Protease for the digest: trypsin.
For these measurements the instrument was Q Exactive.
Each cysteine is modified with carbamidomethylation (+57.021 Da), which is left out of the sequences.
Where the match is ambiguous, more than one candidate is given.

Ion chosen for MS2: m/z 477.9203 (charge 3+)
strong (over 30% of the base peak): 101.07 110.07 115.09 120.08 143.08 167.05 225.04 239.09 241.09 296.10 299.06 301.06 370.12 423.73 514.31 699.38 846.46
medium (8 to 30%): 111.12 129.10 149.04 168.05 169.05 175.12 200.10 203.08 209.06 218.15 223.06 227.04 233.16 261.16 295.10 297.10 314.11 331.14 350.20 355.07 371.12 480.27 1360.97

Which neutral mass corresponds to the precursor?
The neutral mass is 1430.739 Da, from (m/z − 1.00728) × 3.

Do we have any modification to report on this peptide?
The answer is no.

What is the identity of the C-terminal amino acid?
Arginine (R)

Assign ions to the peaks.
101.07 → imm(Q)
115.09 → a2
120.08 → imm(F)
143.08 → b2
175.12 → y1
331.14 → int(AQM)
350.20 → y6++
423.73 → y7++
480.27 → y8++
514.31 → y4
699.38 → y6
846.46 → y7

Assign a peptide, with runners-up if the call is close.
AAQMALFGQPNKR
Match probability: 0.99
Other contenders: none close

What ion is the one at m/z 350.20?
The ion at m/z 350.20 is y6++, corresponding to the last 6 residues (GQPNKR), charge 2+.